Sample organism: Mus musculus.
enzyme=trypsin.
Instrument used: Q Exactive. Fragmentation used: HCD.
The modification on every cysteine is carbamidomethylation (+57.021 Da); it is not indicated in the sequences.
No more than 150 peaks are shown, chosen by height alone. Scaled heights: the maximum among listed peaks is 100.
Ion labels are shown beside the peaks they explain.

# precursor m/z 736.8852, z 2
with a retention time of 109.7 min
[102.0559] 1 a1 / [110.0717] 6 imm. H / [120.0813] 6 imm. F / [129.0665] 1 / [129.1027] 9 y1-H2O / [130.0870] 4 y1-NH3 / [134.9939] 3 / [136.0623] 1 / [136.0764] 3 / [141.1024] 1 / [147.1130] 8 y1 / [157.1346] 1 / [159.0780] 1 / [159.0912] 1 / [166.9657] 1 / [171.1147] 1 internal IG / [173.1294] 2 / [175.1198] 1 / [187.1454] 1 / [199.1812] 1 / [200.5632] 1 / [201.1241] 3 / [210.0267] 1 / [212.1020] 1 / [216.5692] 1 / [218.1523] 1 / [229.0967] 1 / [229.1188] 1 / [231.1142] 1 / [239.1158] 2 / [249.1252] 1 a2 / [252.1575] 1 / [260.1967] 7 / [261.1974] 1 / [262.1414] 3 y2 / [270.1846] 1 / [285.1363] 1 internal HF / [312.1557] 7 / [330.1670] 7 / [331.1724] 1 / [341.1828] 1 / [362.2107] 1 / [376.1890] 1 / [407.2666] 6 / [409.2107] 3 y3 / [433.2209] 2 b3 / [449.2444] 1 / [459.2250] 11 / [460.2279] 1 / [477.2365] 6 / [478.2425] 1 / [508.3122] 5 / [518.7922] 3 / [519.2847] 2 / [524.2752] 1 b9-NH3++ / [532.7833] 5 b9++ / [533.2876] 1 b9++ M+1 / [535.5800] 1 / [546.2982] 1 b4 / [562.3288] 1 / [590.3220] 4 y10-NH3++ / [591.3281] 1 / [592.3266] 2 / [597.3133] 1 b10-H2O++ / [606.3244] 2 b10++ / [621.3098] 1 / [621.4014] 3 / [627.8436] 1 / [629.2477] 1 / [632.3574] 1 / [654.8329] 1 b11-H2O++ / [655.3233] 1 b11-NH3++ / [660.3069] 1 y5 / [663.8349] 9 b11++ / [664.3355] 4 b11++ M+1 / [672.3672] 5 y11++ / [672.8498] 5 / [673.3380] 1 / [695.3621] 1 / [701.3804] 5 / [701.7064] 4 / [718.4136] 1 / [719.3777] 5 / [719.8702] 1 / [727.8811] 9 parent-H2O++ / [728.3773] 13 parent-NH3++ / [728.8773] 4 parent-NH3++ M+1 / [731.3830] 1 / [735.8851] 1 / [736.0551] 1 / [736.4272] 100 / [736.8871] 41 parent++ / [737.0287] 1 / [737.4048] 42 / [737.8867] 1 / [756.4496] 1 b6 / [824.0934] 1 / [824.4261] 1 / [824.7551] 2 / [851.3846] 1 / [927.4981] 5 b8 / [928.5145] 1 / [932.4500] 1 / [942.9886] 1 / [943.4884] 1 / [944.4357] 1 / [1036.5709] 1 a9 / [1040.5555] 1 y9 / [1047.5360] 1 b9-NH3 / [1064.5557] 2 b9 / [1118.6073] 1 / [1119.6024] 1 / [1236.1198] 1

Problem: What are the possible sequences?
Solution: EFRLPIGNHFDK
Confidence: high
Also possible: none found

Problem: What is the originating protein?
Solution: NADH dehydrogenase [ubiquinone] 1 alpha subcomplex assembly factor 4 (Ndufaf4, Q9D1H6), residues 91 to 102.

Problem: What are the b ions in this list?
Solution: b3, b4, b6, b8, b9, b10 and b11.

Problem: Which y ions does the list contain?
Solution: y1, y2, y3, y5, y9 and y11.

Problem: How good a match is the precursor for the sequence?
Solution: From the calculated m/z, 736.8859, an error of -0.9 ppm follows.